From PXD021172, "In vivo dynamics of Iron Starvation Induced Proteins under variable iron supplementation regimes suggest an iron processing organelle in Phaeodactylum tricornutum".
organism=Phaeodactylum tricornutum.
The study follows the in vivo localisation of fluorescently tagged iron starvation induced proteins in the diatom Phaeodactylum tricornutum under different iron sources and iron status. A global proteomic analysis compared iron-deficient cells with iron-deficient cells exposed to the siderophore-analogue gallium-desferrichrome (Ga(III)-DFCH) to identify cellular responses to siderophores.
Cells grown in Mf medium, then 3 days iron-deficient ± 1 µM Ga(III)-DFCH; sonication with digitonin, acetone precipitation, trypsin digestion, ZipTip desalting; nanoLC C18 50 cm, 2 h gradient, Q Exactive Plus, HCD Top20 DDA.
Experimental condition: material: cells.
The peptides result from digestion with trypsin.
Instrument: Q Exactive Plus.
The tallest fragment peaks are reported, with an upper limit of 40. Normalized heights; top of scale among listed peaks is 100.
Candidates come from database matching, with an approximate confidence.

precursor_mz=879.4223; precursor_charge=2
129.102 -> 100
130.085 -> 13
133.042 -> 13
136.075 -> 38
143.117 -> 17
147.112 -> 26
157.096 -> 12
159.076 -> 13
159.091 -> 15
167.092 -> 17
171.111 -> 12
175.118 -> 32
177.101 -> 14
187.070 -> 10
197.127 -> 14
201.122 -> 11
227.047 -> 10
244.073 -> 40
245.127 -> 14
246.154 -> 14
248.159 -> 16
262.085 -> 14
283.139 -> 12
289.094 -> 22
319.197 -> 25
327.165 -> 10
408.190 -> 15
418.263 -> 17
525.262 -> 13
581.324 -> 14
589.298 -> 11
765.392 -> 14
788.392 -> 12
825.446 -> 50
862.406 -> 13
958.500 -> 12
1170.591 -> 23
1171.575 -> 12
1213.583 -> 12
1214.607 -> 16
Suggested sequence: GVTC(cam)QC(cam)QVPFYVATK [99%]
Theoretical neutral mass: 1756.8277 Da; Bond coverage: 7 of 14; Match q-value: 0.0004; Source protein: Uncharacterized protein (PTTT1_LOCUS27385, A0A8J9X7Q4); Organism: Phaeodactylum tricornutum; Measured neutral mass: 1756.830 Da
Interpreted peaks: y1 147.112; y2 248.159; y3 319.197; y4 418.263; y5 581.324; y7 825.446; b2 157.096; y1-NH3 130.085; a2 129.102; internal-VA-CO 143.117; internal-VA 171.111; internal-VP 197.127; internal-VT 201.122; internal-TC(cam)-H2O 244.073; internal-PF 245.127; internal-TC(cam) 262.085; internal-C(cam)Q 289.094; internal-PFY 408.190; immonium C(cam) 133.042; immonium Y 136.075